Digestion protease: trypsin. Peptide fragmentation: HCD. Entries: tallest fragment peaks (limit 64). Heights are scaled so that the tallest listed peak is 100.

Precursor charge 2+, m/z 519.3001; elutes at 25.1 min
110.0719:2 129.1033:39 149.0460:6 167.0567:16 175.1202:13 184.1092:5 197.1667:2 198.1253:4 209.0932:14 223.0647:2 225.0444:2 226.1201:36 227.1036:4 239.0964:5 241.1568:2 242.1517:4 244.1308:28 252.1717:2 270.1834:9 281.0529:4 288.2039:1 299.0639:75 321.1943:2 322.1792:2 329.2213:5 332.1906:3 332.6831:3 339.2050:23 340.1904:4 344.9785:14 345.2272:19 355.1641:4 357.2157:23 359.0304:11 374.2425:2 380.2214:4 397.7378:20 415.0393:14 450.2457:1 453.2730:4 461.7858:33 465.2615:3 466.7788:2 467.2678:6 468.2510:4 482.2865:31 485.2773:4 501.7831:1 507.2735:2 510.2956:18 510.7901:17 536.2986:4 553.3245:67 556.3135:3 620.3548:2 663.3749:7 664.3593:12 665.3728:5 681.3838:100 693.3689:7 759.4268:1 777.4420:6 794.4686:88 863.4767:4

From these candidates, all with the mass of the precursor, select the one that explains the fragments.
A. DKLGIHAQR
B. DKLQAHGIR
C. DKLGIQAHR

Pick B, DKLQAHGIR.

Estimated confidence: 0.99
Annotation: {"imm(H)": 110.0719, "y1": 175.1202, "b2-H2O": 226.1201, "b2-NH3": 227.1036, "int(LQ)": 242.1517, "b2": 244.1308, "y2": 288.2039, "a3": 329.2213, "y6-NH3++": 332.6831, "b3-H2O": 339.2050, "b3-NH3": 340.1904, "y3": 345.2272, "b3": 357.2157, "y7++": 397.7378, "int(LQAH)": 450.2457, "y8-NH3++": 453.2730, "y8++": 461.7858, "y4-NH3": 465.2615, "b4-H2O": 467.2678, "b4-NH3": 468.2510, "y4": 482.2865, "b4": 485.2773, "precursor-H2O++": 510.2956, "precursor-NH3++": 510.7901, "y5-NH3": 536.2986, "y5": 553.3245, "b5": 556.3135, "y6-NH3": 664.3593, "a6": 665.3728, "y6": 681.3838, "b6": 693.3689, "y7-NH3": 777.4420, "y7": 794.4686, "b8": 863.4767}